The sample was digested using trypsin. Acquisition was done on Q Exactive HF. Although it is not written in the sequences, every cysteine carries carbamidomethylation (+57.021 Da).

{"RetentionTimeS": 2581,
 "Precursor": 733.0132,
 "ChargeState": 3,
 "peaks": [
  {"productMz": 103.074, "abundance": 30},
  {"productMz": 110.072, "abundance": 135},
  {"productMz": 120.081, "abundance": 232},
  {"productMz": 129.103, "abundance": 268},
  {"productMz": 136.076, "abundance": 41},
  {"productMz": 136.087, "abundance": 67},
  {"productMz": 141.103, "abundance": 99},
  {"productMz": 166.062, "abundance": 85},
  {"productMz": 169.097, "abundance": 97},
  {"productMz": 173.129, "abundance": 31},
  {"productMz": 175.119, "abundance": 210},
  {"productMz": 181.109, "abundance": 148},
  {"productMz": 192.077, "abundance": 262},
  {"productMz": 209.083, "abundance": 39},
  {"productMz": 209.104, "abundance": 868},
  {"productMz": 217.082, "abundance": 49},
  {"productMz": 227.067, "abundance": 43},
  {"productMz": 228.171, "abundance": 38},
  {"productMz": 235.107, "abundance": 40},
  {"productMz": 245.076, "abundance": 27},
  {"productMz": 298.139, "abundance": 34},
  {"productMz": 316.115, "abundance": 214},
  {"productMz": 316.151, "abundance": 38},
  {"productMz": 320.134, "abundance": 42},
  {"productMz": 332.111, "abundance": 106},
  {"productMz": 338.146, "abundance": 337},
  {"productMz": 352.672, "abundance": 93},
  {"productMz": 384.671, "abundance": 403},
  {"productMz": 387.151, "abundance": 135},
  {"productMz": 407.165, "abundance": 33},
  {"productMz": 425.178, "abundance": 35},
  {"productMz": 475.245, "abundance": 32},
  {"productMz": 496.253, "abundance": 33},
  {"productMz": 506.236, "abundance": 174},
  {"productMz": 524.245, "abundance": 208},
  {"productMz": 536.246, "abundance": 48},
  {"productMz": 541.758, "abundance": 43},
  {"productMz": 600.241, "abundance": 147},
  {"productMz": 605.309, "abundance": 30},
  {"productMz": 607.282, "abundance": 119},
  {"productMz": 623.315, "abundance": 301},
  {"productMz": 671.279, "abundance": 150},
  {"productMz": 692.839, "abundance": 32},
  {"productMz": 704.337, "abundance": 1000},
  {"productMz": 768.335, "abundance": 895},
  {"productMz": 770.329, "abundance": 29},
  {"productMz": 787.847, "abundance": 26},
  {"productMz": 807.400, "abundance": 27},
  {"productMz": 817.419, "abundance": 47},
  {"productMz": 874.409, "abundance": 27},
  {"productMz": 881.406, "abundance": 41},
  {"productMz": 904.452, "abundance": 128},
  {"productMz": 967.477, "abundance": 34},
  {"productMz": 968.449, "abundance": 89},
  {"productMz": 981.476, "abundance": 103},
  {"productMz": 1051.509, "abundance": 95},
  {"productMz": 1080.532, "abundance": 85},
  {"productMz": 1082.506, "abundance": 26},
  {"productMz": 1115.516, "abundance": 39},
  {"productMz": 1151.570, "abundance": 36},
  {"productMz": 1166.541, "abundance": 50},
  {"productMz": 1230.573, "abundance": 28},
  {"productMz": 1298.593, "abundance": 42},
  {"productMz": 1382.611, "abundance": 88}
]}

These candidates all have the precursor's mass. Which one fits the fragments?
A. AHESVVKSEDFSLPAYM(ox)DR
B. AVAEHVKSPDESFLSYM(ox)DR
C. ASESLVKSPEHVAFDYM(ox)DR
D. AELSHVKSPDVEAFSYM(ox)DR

Candidate A: AHESVVKSEDFSLPAYM(ox)DR.

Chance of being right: 0.99
Peak assignments: {"175.119": "y1", "600.241": "y4", "671.279": "y5", "768.335": "y6", "384.671": "y6++", "881.406": "y7", "968.449": "y8", "1115.516": "y9", "787.847": "y13++", "209.104": "b2", "338.146": "b3", "425.178": "b4", "524.245": "b5", "623.315": "b6", "967.477": "b9", "1082.506": "b10", "541.758": "b10++", "536.246": "y4-CH4SO", "607.282": "y5-CH4SO", "704.337": "y6-CH4SO", "352.672": "y6-CH4SO++", "817.419": "y7-CH4SO", "904.452": "y8-CH4SO", "1166.541": "y10-CH4SO", "1382.611": "y12-CH4SO", "320.134": "b3-H2O", "407.165": "b4-H2O", "506.236": "b5-H2O", "605.309": "b6-H2O", "475.245": "b9-H2O++", "1298.593": "b12-H2O", "181.109": "a2", "496.253": "a5", "141.103": "int. PA-CO", "169.097": "int. PA", "217.082": "int. ES", "227.067": "int. ED-H2O", "228.171": "int. VK", "235.107": "int. FS", "245.076": "int. ED", "298.139": "int. ESV-H2O", "316.151": "int. ESV", "332.111": "int. SED", "110.072": "imm(H)", "120.081": "imm(F)", "136.076": "imm(Y)"}